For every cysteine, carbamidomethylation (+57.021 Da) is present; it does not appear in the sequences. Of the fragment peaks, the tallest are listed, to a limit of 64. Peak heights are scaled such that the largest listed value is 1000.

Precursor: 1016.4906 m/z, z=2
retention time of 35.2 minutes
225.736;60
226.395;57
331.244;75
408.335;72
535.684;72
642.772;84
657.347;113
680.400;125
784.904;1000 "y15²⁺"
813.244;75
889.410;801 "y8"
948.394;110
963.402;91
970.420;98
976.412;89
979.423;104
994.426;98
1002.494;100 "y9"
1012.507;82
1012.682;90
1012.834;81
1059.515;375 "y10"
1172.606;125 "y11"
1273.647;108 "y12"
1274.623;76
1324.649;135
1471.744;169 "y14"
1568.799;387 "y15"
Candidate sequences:
1. SMSGTPPTTLGIPSSNTNNR | 0.90
Modifications: none | Elemental formula: C82H138N26O32S | Calculated monoisotopic mass: 2030.9691 Da | Matched intensity: 63% | Backbone bonds with an ion: 7 of 19 | Source protein: chitin synthase (CTHT_0030060, G0S3N8) | Position in protein: 1682-1701 | Species: Chaetomium thermophilum

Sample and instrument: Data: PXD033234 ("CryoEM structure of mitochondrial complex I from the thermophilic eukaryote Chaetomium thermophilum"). Sample origin: Thermochaetoides thermophila. Cleavage enzyme: trypsin. Note that the data were acquired on Orbitrap Fusion Lumos with HCD fragmentation.